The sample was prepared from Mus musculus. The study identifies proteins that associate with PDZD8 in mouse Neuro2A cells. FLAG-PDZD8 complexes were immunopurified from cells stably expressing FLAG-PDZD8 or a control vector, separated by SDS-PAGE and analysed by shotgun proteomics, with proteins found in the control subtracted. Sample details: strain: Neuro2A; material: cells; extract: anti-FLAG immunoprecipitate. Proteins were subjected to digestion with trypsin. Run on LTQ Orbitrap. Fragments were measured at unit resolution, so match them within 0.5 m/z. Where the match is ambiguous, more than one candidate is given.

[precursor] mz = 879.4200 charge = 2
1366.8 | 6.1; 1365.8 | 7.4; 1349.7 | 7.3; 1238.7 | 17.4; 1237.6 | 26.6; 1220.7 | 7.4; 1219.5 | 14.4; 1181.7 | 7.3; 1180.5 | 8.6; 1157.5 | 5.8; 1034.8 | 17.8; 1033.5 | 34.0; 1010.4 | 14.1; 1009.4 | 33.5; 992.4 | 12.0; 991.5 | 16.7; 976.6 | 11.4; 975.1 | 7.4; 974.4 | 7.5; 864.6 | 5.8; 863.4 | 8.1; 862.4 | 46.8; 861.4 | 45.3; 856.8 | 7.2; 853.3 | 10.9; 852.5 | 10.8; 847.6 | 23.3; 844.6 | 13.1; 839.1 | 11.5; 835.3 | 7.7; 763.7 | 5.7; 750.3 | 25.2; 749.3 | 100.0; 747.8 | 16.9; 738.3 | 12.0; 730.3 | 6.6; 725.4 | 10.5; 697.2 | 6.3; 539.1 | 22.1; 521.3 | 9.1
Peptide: YTQQGFGNLPIC(+71.04)M(+15.99)AK
Conf.: fair
Observed mass: 1756.825 Da
Ions assigned: y6 at 749.3 | y7 at 862.4 | y9 at 1033.5 | b9 at 1009.4 | y11 at 1237.6 | y6 13C at 750.3 | y4 at 539.1 | y11 13C at 1238.7 | y13^2 at 747.8 | b9-18 at 991.5 | b11 at 1219.5 | b9 13C at 1010.4 | y8 at 976.6 | b6 at 725.4 | b4 at 521.3 | y10 at 1180.5 | y7 13C at 863.4 | a6 at 697.2